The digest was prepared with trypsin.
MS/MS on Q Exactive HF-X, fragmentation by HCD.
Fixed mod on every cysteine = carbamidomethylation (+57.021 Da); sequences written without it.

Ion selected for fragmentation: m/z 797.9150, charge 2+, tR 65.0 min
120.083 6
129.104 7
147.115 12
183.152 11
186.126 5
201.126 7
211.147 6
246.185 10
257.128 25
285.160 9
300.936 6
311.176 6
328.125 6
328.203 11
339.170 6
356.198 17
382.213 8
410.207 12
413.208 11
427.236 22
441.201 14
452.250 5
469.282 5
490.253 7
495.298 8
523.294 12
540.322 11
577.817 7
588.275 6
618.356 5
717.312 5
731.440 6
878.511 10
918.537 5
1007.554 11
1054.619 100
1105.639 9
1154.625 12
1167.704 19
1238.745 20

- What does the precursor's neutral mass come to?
  1593.815 Da [(m/z − 1.00728) × 2].

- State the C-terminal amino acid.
  Lysine, symbol K.

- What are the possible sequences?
  * [-17.0265]-QSEIFEFLKDEVK: confident, 99%

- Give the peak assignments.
  y1 147.115
y2 246.185
y4 490.253
y5 618.356
y6 731.440
y7 878.511
y8 1007.554
y9 1154.625
y9²⁺ 577.817
b4 441.201
b5 588.275
b6 717.312
y1-H2O 129.104
a4 413.208
Imm-F 120.083
Likely also present: AANVALPVAALLWER/2 at m/z 797.47, with b3 257.128, b4 356.198, b5 427.236, b6 540.322, y9 1054.619, y10 1167.704, y11 1238.745